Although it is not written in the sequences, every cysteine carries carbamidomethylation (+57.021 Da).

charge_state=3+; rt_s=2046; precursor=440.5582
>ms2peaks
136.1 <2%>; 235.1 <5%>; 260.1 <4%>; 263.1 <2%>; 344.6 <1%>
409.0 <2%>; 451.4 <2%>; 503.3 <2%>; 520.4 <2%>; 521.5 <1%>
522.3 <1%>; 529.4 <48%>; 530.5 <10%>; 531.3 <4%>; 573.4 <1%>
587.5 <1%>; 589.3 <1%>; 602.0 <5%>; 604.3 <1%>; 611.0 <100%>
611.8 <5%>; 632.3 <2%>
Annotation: y_2+ at 260.1 | y_4+ at 503.3 | y_5+ at 632.3 | y_9++ at 529.4 | y_10++ at 611.0 | b_2+ at 263.1 | b_5+ at 573.4 | y_9-H2O++ at 520.4 | a_2+ at 235.1 | Imm-Y at 136.1
Sequence: VYRPGDENELK, probability 99%
Elemental formula: C57H90N16O20 | Matched intensity: 84% | Backbone bonds with an ion: 6 of 10 | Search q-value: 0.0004 | From protein: transketolase (tktA, Q600M4) | Cleavage: one end was not made by the enzyme | Order not fixed by the main ion series: R3-G5, N8-E9, L10-K11

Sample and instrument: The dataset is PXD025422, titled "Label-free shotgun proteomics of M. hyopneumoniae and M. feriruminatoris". Species listed for the study: Mesomycoplasma hyopneumoniae 232 and Mycoplasma feriruminatoris. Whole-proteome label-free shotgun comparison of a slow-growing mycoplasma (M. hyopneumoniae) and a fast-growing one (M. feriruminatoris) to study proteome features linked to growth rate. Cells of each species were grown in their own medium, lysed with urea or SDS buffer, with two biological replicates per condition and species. Washed cell pellets lysed in urea or SDS (FASP) buffer, reduced, alkylated, digested with Lys-C then trypsin, C18 desalted; nanoLC C18 120 min gradient on LTQ-Orbitrap Velos Pro, positive DDA top-20 CID. Protein digestion was performed with trypsin. Mass spectrometer: LTQ Orbitrap Velos. Fragmentation method: CID. The fragment scans are low resolution (about ±0.5 m/z).